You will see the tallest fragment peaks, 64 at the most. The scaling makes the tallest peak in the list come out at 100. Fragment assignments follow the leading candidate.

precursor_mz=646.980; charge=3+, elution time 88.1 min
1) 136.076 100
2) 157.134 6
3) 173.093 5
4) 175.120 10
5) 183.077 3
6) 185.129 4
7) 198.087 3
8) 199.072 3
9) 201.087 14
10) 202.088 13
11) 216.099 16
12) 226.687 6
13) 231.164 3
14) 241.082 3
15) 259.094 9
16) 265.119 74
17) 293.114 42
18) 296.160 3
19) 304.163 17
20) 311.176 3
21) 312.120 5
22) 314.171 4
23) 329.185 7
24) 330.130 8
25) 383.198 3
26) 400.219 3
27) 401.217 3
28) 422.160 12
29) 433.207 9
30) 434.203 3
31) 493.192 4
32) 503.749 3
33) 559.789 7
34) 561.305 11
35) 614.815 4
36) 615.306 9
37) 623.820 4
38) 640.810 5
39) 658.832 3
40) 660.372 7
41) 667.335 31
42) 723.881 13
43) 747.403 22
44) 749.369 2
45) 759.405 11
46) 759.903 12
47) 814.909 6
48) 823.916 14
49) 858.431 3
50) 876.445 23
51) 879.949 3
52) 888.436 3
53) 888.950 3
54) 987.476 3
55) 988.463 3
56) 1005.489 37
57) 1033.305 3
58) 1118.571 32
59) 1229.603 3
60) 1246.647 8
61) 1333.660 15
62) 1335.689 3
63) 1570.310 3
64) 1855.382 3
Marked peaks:
y1 +R 175.120
y2 +E 304.163
y3 +E 433.207
y4 +K 561.305
y5 +V 660.372
y6 +S 747.403
y7 +E 876.445
y8 +E 1005.489
y9 +L 1118.571
y9++ 559.789
y10 +Q 1246.647
y10++ 623.820
y11 +S 1333.660
y11++ 667.335
y12++ +L 723.881
y13++ +A 759.405
y14++ +E 823.916
y15++ +E 888.436
b2 +YE 293.114
b3 +E 422.160
b4 +A 493.192
y7-H2O 858.431
y8-H2O 987.476
y8-NH3 988.463
y10-NH3 1229.603
y10-H2O++ 614.815
y10-NH3++ 615.306
y11-NH3++ 658.832
y14-H2O++ 814.909
a2 265.119
int AL-CO 157.134
int EA-CO 173.093
int EA-H2O 183.077
int AL 185.129
int SQ-H2O 198.087
int EA 201.087
int SQ 216.099
int EE-H2O 241.082
int EE 259.094
int EAL-H2O 296.160
int EEA-H2O 312.120
int EAL 314.171
int LSQ 329.185
int EEA 330.130
int ALSQ 400.219
imm(Y) 136.076
y13++ 13C 759.903
Top hit: YEEALSQLEESVKEER
Reliability: 99%
Formula: C82H131N21O33
Calculated monoisotopic mass: 1937.9218 Da
Protein match: ATP-dependent RNA helicase DDX51 (DDX51, Q8N8A6)
Location: 646-661
Order not fixed by the main ion series: none

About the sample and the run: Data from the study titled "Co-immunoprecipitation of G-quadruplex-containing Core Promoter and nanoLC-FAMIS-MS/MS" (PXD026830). The sample was obtained from Homo sapiens. Enzyme used for proteolysis: trypsin. MS2 spectra: HCD, acquired on Orbitrap Exploris 480.